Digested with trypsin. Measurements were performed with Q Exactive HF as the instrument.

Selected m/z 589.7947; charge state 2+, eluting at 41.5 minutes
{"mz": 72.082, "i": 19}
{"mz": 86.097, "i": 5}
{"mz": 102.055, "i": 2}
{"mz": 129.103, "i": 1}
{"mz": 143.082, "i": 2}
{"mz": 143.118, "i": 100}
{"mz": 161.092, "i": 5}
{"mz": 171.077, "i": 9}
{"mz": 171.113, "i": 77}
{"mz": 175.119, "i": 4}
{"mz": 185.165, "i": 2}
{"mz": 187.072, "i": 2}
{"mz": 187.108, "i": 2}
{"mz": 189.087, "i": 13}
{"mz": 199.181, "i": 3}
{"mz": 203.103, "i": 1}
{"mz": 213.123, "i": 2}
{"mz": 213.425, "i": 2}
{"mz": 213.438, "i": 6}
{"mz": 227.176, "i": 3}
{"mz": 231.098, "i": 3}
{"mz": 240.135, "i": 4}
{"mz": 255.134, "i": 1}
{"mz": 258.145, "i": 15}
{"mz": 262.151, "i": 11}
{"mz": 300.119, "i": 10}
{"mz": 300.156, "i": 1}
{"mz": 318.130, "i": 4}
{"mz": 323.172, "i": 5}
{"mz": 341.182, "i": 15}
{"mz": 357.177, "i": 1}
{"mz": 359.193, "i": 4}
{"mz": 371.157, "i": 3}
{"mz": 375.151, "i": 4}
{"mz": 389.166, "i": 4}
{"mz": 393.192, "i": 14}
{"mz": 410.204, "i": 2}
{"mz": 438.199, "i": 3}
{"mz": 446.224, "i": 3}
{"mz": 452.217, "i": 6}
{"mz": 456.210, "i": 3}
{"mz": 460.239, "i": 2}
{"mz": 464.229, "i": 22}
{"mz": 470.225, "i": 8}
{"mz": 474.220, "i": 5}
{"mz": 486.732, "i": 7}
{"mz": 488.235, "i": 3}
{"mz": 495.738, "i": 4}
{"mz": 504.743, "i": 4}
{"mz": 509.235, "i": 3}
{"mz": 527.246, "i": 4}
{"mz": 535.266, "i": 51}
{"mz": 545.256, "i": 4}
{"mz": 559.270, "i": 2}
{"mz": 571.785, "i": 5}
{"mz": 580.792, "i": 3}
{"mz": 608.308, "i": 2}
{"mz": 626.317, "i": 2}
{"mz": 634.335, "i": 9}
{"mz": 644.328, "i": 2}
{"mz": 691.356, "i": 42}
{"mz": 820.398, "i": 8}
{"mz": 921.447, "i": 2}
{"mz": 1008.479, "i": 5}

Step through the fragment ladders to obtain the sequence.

The precursor ion (m/z 589.7947, charge 2+) has a neutral mass of 1177.575 Da.

y series read C-terminus first; origin at water plus a proton (19.018):
y1 175.119: +156.101 = R
y2 262.151: +87.032 = S
y3 393.192: +131.041 = M
y4 464.229: +71.037 = A
y5 535.266: +71.037 = A
y6 634.335: +99.069 = V
y7 691.356: +57.021 = G
y8 820.398: +129.042 = E
y9 921.447: +101.049 = T
y10 1008.479: +87.032 = S
Last y ion to whole peptide (MH+): 170.10 = possibly A + V, or G + L/I (order not shown)

The b series goes from the N-terminus, and its starting value is a proton (1.007):
b2 171.113: +170.106 = possibly A + V, or G + L/I (order not shown)
b3 258.145: +87.032 = S
b4 359.193: +101.048 = T
b5 488.235: +129.042 = E
b6 545.256: +57.021 = G
b7 644.328: +99.072 = V

Result: [170.106]STEGVAAMSR, incomplete where a mass is shown.

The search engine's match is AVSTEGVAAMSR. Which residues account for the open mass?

170.106 Da is AV, whose residues add up to 170.106.
Calculated mass 1177.576 Da; observed 1177.575 Da.

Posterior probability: 0.99
Peak assignments: immonium V = 72.082, immonium E = 102.055, internal AA = 143.082, a2+ = 143.118, internal ST-CO = 161.092, internal ST-H2O = 171.077, b2+ = 171.113, y1+ = 175.119, internal EG = 187.072, internal VS = 187.108, internal ST = 189.087, internal TE-CO = 203.103, internal TE = 231.098, b3-H2O+ = 240.135, b3+ = 258.145, y2+ = 262.151, internal STE-H2O = 300.119, internal STE = 318.130, b4-H2O+ = 341.182, internal EGVA = 357.177, b4+ = 359.193, internal STEG = 375.151, y3+ = 393.192, y9-H2O++ = 452.217, a5+ = 460.239, y4+ = 464.229, b5-H2O+ = 470.225, b5+ = 488.235, y10-H2O++ = 495.738, y10++ = 504.743, b6-H2O+ = 527.246, y5+ = 535.266, b6+ = 545.256, precursor-H2O++ = 580.792, b7-H2O+ = 626.317, y6+ = 634.335, b7+ = 644.328, y7+ = 691.356, y8+ = 820.398, y9+ = 921.447, y10+ = 1008.479